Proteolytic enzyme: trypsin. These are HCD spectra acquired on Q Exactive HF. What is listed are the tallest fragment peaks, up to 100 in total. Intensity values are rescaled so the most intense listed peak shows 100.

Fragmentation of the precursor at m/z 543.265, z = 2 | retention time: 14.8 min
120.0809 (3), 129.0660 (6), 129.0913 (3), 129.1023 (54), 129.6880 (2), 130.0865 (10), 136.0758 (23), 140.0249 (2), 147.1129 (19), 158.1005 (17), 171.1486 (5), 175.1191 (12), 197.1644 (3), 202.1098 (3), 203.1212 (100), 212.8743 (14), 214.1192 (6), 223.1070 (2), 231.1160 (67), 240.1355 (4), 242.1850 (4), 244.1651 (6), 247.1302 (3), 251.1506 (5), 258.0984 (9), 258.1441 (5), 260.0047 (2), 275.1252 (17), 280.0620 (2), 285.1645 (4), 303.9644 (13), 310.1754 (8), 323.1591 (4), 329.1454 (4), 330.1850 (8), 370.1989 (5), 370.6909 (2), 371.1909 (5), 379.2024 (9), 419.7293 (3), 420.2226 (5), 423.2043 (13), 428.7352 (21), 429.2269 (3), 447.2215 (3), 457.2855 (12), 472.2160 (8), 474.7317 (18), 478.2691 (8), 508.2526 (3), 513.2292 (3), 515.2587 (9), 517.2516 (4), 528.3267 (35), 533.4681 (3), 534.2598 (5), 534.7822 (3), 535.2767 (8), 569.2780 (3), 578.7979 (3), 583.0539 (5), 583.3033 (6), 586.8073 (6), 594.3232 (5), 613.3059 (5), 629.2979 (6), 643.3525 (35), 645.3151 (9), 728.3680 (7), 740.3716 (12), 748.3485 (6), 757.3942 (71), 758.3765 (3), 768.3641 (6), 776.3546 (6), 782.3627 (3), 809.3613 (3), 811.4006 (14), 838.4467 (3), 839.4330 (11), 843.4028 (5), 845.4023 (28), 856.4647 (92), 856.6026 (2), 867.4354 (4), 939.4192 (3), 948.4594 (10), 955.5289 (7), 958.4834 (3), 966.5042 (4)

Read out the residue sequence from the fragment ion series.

Since the precursor at m/z 543.265 has charge 2+, its neutral mass is 1084.515 Da.

y-ion series, C-terminus onward, starting at 19.018 (water plus a proton):
y1 147.1129: +128.0951 = K
y2 310.1754: +163.0625 = Y
y4 569.2780: +259.1026 = possibly C(+57.02) + V, or M + Q
y6 811.4006: +242.1226 = possibly E + L/I, or K + N
y7 948.4594: +137.0588 = H
Last y ion to MH+: 137.06 = H

Start at 1.007 (a proton) and follow the b series from the N-terminus:
b2 275.1252: +274.1179 = maybe H + H
b4 517.2516: +242.1264 = possibly E + L/I, or K + N
b5 645.3151: +128.0635 = Q
b6 776.3546: +131.0395 = M
b7 939.4192: +163.0646 = Y
What remains between the final b ion and the whole peptide (MH+, less water)? 128.09 = K

The steps fix HH[gap 242.1264]QMYK, where a mass stands for residues that they leave open.

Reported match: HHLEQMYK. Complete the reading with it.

- LE: calculated 242.127, observed 242.1264
Peptide mass: 1084.512 Da (calculated).

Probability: 0.99
Fragment ions: 147.1129: y1 +K, 310.1754: y2 +Y, 569.2780: y4 +QM, 811.4006: y6 +LE, 948.4594: y7 +H, 474.7317: y7^2, 275.1252: b2 +HH, 517.2516: b4 +LE, 645.3151: b5 +Q, 323.1591: b5^2, 776.3546: b6 +M, 939.4192: b7 +Y, 129.1023: y1-H2O, 130.0865: y1-NH3, 423.2043: y3-H2O, 370.1989: b3-H2O, 247.1302: a2, 534.2598: precursor-H2O^2, 136.0758: immonium Y